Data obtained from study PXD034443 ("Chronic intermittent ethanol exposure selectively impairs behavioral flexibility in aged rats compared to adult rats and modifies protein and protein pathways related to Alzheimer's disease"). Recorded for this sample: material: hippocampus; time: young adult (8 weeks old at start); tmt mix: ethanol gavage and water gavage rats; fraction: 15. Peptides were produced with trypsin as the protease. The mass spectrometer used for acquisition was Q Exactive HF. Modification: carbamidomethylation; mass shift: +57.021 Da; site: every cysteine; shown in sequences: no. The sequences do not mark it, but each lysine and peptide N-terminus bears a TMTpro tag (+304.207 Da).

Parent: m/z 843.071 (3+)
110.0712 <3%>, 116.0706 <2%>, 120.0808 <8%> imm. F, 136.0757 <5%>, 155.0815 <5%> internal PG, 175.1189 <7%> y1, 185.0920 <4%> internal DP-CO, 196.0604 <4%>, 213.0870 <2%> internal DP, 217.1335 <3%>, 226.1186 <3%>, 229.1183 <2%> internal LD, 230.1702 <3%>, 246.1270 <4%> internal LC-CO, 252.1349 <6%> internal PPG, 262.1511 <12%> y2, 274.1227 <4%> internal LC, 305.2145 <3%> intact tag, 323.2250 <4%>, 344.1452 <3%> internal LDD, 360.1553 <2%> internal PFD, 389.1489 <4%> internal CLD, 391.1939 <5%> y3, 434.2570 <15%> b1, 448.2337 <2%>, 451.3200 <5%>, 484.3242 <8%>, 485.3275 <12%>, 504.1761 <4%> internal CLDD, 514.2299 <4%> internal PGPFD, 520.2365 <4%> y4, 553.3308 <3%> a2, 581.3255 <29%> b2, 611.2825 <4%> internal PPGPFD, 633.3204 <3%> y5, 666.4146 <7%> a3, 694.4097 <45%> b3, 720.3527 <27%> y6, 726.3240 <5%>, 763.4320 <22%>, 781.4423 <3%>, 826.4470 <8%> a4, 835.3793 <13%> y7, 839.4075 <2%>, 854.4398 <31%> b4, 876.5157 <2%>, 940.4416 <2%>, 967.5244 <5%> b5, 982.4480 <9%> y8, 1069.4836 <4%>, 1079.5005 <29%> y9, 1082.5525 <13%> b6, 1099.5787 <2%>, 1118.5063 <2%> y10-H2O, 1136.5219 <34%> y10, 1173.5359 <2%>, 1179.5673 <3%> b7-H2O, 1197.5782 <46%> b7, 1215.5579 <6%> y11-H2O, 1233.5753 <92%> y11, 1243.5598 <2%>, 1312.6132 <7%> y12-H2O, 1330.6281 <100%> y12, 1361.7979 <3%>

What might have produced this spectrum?
EFLCLDDPPGPFDSLEESR (99%)

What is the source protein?
Sorting nexin-16 (Snx16, P57769), residues 209 to 227; number of other genes with the same peptide: 1.

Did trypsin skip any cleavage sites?
None.

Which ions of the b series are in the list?
b1, b2, b3, b4, b5, b6 and b7.